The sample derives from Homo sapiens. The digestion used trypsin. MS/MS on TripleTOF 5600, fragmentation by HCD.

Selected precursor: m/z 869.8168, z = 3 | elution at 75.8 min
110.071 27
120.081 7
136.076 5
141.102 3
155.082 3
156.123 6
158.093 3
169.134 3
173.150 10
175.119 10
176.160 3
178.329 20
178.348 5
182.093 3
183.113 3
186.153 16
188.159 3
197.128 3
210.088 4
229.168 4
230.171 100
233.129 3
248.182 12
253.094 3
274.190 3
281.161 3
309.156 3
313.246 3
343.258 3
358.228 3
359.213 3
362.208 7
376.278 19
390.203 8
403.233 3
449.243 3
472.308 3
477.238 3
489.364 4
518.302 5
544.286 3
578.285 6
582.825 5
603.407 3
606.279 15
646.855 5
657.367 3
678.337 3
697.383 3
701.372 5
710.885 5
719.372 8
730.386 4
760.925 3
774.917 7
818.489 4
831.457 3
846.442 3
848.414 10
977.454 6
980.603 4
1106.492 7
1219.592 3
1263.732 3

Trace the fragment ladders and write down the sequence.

The precursor ion (m/z 869.8168, charge 3+) has a neutral mass of 2606.429 Da.

y ions in order from the C-terminus, measured from water plus a proton (19.018):
y1 376.278: +357.260 = K(+229.16)
y2 489.364: +113.086 = L/I
y3 603.407: +114.043 = N
y5 818.489: +215.082 = maybe N + T, or Q + S; order not shown
Last y ion to whole peptide (MH+): 1788.95 = an unread stretch

b ladder as read from the N-terminus, with a proton (1.007) as the base:
b1 390.203: +389.196 = C(+57.02) with the terminal +229.16
b2 477.238: +87.035 = S
b3 606.279: +129.041 = E
b4 719.372: +113.093 = L/I
b5 848.414: +129.042 = E
b6 977.454: +129.040 = E
b7 1106.492: +129.038 = E
b8 1219.592: +113.100 = L/I

From b 1219.592, y 818.489 and the neutral mass: 570.36 = an unread stretch

So far the sequence reads [TMT6plex]-C[Carbamidomethyl]SELEEEL[570.36 Da][215.082 Da]NLK[TMT6plex], with masses in place of the unread parts. Each L may be isoleucine.

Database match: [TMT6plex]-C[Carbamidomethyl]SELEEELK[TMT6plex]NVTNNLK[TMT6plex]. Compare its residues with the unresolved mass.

The gap of 570.36 is K[TMT6plex]NV, calculated 570.369.
The gap of 215.082 is TN, calculated 215.091.
The whole peptide comes to 2606.419 Da, against 2606.429 measured.

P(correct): 99%
Peak assignments: 376.278 = y1+, 489.364 = y2+, 603.407 = y3+, 818.489 = y5+, 390.203 = b1+, 477.238 = b2+, 606.279 = b3+, 719.372 = b4+, 848.414 = b5+, 977.454 = b6+, 1106.492 = b7+, 1219.592 = b8+, 362.208 = a1+, 449.243 = a2+, 578.285 = a3+, 230.171 = tag ion